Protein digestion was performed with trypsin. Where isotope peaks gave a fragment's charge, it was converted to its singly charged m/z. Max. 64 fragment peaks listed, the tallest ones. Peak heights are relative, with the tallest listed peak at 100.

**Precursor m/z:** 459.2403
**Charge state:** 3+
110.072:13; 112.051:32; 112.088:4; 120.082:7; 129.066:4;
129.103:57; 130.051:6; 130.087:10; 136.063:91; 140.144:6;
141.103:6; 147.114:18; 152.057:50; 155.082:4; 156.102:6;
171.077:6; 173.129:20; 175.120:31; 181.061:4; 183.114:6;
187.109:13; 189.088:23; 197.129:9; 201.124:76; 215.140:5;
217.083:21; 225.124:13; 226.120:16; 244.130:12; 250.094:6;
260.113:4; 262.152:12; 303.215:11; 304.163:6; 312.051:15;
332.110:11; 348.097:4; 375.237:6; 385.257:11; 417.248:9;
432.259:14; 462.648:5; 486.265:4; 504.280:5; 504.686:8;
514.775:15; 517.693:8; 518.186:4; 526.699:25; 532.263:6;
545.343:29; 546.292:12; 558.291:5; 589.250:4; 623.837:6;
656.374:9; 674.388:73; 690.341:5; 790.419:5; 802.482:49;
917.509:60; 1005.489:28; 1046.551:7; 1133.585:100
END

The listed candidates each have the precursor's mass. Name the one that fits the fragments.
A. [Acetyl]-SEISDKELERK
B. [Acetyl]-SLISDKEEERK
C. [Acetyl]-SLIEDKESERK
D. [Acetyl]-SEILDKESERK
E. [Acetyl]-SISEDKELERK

Candidate E, [Acetyl]-SISEDKELERK. How many b and y ions match? 9 for A, 7 for B, 6 for C, 5 for D and 11 for E.

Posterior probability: 99%
Assigned peaks: {"112.088": "Imm-R-NH3", "129.103": "y_1-H2O", "130.051": "b_1", "130.087": "y_1-NH3", "147.114": "y_1", "215.140": "a_2", "225.124": "b_2-H2O", "303.215": "y_2", "332.110": "internal-SED", "432.259": "y_3", "514.775": "y_8-H2O++", "545.343": "y_4", "558.291": "y_9-H2O++", "623.837": "y_10++", "656.374": "y_5-H2O", "674.388": "y_5", "802.482": "y_6", "917.509": "y_7", "1046.551": "y_8", "1133.585": "y_9"}